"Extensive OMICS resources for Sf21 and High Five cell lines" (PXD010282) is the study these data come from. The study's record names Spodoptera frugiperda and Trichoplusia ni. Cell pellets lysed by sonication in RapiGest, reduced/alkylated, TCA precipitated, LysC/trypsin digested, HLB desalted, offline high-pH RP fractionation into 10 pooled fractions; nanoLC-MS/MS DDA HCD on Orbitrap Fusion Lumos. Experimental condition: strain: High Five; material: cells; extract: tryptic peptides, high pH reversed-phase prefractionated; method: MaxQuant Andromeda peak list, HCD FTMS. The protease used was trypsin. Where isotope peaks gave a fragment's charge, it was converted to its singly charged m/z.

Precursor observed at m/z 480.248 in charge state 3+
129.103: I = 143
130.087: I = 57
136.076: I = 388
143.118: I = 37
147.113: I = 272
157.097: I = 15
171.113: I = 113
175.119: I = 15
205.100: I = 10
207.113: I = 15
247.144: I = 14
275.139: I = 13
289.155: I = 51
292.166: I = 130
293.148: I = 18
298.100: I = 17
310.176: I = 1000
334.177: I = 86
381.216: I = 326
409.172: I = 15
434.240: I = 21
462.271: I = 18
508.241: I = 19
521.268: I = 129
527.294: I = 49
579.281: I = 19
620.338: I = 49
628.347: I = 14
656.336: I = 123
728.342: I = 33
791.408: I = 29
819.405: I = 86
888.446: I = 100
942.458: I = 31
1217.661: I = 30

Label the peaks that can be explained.
175.12 [y1]; 434.24 [y4]; 521.27 [y5]; 620.34 [y6]; 527.29 [b5]; 656.34 [b6]; 819.41 [b7]; 791.41 [a7]; 136.08 [immonium Y]

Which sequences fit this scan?
RAALDEYVSSTAR
Probability correct: 99%
Competing matches: n/a

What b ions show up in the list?
b5, b6 and b7.

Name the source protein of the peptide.
Kinesin-like protein Klp98A (LOC113504789, A0A7E5WQL2, Trichoplusia ni), residues 721 to 733.

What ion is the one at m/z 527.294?
The peak at m/z 527.294 belongs to b5, i.e. the first 5 residues (RAALD), charge 1+.